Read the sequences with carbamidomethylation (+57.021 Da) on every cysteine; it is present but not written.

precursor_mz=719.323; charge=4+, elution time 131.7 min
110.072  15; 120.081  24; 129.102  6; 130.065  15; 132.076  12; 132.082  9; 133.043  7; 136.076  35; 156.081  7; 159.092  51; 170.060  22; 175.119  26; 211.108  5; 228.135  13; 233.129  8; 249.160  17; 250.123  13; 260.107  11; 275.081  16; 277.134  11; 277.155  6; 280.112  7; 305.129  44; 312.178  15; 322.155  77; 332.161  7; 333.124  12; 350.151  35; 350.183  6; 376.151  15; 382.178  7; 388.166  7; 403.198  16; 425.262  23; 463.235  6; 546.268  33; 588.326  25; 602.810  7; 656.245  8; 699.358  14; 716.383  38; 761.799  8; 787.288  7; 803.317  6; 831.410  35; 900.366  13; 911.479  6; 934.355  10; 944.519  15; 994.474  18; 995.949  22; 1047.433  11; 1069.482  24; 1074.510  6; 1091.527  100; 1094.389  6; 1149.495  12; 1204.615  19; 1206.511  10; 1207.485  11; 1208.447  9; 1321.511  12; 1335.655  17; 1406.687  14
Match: WYINCFGCETHAMLPYDQYLHR, probability 99%
Mods: only the fixed ones
Theoretical neutral mass: 2873.2512 Da
Matched intensity: 72%
Backbone bonds with an ion: 16 of 21
Protein's organism: Homo sapiens
Measured neutral mass: 2873.263 Da
Annotation:
110.07	imm(H)
120.08	imm(F)
133.04	imm(C(cam))
136.08	imm(Y)
159.09	imm(W)
175.12	y1
228.14	int(IN)
249.16	int(YI-28)
275.08	int(NC)
277.16	int(YI)
312.18	y2
322.16	a2
332.16	y7^3
350.15	b2
350.18	y5-17^2
376.15	int(PYD)
388.17	int(INC)
425.26	y3
463.24	b3
546.27	y8^2
588.33	y4
602.81	y9^2
699.36	y5-17
716.38	y5
761.80	b12-17^2
831.41	y6
994.47	y7
995.95	y16^2
1069.48	y17^2
1074.51	y8-17
1091.53	y8
1149.50	y18^2
1204.62	y9
1206.51	y19^2
1335.66	y10
1406.69	y11

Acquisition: Sample species: Homo sapiens. Recorded for this sample: material: stimulated saliva; extract: LysC and trypsin digest; method: nano-LC C18 reversed phase, Q Exactive HF, top12 DDA HCD. These are HCD spectra.